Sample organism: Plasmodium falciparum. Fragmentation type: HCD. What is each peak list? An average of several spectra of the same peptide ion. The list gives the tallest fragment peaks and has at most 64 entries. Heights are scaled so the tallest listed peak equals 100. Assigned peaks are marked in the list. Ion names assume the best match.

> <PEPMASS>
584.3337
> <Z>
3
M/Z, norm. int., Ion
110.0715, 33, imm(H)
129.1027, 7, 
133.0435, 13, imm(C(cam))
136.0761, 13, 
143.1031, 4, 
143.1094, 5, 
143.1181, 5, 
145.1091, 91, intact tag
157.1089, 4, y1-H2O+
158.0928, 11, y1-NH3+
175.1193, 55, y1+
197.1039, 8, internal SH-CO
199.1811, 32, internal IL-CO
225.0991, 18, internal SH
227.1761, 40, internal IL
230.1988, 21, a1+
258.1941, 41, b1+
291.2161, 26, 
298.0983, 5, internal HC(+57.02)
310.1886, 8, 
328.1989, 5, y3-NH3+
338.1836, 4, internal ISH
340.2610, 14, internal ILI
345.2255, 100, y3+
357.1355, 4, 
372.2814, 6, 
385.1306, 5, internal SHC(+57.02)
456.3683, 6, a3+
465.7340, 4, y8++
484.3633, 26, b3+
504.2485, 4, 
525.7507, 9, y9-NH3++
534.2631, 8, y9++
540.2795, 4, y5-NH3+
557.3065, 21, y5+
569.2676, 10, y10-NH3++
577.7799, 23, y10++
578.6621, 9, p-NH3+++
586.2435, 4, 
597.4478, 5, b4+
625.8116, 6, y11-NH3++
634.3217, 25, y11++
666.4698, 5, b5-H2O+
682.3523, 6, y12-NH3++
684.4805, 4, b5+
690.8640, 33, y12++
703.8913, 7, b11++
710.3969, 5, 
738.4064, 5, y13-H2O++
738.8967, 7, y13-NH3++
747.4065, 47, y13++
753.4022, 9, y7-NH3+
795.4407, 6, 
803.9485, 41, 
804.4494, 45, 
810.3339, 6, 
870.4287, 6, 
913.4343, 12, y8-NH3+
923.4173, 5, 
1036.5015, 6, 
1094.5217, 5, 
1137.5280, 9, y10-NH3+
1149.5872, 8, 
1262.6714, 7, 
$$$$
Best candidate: (+144.10)-IILISHC(+57.02)GRPDGLR [0.99]
Modifications: an iTRAQ 4-plex tag on the N-terminus and carbamidomethylation on C7
Explained intensity: 78%
Bonds covered: 9 of 13
Organism: Plasmodium falciparum
Residues whose order the peaks leave open: C7-R9, P10-D11, G12-L13